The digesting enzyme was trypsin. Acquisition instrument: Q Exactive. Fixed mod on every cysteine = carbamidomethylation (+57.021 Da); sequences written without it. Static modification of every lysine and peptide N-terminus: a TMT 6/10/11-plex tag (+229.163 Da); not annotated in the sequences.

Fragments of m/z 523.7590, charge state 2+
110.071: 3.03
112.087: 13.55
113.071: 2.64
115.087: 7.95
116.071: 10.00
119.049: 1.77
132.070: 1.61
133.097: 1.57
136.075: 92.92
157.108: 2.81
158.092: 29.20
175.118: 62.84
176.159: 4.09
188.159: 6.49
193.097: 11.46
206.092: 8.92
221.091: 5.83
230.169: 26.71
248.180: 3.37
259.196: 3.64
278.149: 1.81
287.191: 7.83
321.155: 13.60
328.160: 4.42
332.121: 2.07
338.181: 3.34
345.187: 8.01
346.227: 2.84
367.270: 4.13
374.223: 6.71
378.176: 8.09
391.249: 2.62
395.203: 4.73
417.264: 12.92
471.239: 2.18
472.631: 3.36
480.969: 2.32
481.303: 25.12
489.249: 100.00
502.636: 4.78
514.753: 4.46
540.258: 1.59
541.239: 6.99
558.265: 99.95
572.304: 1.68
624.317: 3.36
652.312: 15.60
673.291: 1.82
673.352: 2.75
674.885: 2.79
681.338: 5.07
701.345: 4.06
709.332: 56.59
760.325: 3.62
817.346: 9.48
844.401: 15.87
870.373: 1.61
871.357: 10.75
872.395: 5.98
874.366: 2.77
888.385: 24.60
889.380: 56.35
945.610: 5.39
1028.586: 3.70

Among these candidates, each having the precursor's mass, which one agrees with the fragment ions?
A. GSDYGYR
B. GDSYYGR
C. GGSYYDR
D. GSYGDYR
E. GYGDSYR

Answer: A (GSDYGYR).

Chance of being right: 99%
Interpreted peaks:
y1 175.118
y2 338.181
y3 395.203
y4 558.265
y5 673.291
y6 760.325
b1 287.191
b2 374.223
b3 489.249
b4 652.312
b5 709.332
b6 872.395
y1-H2O 157.108
y1-NH3 158.092
y2-NH3 321.155
y3-NH3 378.176
y4-H2O 540.258
y4-NH3 541.239
b3-H2O 471.239
a1 259.196
a2 346.227
a4 624.317
a5 681.338
a6 844.401
parent-H2O++ 514.753
int YG-CO 193.097
int YG 221.091
Imm-R-NH3 112.087
Imm-Y 136.075
tag ion 230.169